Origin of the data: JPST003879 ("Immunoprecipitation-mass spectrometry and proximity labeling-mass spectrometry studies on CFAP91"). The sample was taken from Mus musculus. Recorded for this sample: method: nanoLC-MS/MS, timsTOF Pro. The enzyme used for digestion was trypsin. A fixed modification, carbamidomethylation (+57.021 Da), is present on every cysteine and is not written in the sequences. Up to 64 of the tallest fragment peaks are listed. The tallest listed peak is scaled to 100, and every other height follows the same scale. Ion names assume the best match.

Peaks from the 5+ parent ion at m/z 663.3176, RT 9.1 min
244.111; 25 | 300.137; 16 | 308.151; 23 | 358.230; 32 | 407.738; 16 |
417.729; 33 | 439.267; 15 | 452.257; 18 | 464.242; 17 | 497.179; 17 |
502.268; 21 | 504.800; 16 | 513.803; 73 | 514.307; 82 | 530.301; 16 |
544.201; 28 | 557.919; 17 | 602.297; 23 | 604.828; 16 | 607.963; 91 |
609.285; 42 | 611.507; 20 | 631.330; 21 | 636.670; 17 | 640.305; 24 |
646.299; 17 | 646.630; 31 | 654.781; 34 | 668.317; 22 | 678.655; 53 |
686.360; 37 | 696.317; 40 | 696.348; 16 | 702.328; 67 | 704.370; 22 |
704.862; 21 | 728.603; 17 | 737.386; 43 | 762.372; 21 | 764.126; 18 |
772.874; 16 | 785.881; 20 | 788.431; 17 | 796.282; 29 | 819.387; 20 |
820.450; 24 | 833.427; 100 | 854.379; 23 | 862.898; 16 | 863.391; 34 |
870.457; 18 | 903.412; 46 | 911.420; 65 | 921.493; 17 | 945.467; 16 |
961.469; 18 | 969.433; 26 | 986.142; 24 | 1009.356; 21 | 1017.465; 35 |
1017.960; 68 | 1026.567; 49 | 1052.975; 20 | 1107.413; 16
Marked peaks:
1026.567,y9
819.387,y14^2+
862.898,y15^2+
911.420,y16^2+
646.299,y17^3+
1017.465,y18^2+
678.655,y18^3+
1052.975,y19^2+
702.328,y19^3+
1017.960,b19^2+
854.379,y15-17^2+
631.330,b12-18^2+
785.881,b15-18^2+
609.285,internal PTSHW
646.630,y17^3+ 13C
Top candidate: SSSPTSHWKPLAPDPSDDEHDPVDSISRPR
Conf.: 0.90
Modifications: none | Formula: C141H214N42O51 | Share of listed intensity explained: 29% | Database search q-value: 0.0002 | From protein: Unconventional myosin-XVIIIa (Myo18a, Q9JMH9) | Precursor neutral mass: 3311.552 Da